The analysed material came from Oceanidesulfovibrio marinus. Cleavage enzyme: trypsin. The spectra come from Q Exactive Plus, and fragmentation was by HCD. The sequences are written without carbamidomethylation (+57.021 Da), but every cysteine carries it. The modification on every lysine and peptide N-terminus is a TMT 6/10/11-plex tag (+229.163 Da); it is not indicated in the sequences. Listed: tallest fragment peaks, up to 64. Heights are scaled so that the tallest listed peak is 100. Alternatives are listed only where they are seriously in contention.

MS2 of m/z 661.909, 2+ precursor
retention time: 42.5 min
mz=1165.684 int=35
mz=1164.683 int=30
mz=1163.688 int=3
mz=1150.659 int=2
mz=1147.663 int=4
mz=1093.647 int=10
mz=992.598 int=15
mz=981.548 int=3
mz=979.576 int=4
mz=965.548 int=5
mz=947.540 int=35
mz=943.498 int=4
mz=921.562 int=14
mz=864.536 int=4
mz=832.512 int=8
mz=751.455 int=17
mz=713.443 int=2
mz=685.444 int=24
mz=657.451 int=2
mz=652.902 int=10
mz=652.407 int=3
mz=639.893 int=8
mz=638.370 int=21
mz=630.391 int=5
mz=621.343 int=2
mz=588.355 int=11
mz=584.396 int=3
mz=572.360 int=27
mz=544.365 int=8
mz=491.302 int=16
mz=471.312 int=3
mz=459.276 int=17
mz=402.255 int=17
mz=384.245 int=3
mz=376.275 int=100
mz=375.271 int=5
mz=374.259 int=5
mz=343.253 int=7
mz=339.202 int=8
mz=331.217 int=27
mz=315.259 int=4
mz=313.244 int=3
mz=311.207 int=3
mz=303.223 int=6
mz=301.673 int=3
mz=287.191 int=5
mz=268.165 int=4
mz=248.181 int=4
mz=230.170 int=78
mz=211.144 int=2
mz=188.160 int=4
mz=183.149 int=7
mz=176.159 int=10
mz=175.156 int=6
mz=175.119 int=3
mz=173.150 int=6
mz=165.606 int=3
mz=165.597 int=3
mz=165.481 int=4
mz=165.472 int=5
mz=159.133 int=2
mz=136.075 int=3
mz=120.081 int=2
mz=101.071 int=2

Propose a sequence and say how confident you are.
TAGLLFDK (confident)

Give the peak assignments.
120.081 = immonium F | 230.170 = cleaved tag | 303.223 = a1 | 331.217 = b1 | 374.259 = a2 | 376.275 = y1 | 384.245 = b2-H2O | 402.255 = b2 | 459.276 = b3 | 491.302 = y2 | 544.365 = a4 | 572.360 = b4 | 621.343 = y3-NH3 | 638.370 = y3 | 652.902 = p-H2O 2+ | 657.451 = a5 | 685.444 = b5 | 751.455 = y4 | 832.512 = b6 | 864.536 = y5 | 921.562 = y6 | 947.540 = b7 | 992.598 = y7

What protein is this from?
DNA polymerase I (E8L03_15100, A0ABX6NIY4), residues 674 to 681; number of other genes with the same peptide: 1.

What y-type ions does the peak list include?
y1, y2, y3, y4, y5, y6 and y7.

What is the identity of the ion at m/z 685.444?
The signal at m/z 685.444 corresponds to b5, namely the first 5 residues (TAGLL), charge 1+.

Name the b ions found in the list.
b1, b2, b3, b4, b5, b6 and b7.